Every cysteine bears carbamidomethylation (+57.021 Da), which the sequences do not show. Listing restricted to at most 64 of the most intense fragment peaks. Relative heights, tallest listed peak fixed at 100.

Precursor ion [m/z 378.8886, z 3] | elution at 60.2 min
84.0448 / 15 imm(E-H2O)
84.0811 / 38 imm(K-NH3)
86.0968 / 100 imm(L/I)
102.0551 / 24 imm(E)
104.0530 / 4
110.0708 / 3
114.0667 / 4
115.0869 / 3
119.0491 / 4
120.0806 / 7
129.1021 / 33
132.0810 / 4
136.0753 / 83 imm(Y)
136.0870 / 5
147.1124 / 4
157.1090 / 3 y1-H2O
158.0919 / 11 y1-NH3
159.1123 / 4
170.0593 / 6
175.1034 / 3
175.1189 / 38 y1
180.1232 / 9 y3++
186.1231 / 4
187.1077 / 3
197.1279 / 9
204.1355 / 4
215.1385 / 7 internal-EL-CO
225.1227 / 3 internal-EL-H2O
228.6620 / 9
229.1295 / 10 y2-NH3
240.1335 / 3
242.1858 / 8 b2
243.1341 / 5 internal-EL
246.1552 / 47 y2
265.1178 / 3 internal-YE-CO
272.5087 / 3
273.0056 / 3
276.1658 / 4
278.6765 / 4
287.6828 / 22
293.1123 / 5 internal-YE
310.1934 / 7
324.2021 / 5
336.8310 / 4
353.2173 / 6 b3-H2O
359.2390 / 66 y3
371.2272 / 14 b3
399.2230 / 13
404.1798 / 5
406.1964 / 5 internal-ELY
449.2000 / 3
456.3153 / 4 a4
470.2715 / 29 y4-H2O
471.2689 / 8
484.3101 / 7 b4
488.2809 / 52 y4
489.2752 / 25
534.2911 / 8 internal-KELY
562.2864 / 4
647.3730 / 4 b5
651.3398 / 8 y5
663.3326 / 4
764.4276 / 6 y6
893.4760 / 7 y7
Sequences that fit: {"LKELYELAR": "99%"}
PTMs: none; Precursor mass error: -0.4 ppm; Share of listed intensity explained: 73%; Protein match: Transcription termination factor Rho (rho, A0ABM5M231); Location: 14-22

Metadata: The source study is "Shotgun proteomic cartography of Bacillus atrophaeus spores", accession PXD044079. Sample from Bacillus atrophaeus ATCC 9372. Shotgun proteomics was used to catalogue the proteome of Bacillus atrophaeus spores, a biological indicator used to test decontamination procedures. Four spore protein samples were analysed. Sample conditions: strain: ATCC 9372; material: spores; extract: SDS-PAGE single band, trypsin digest. Enzyme: trypsin. Recorded on Q Exactive HF.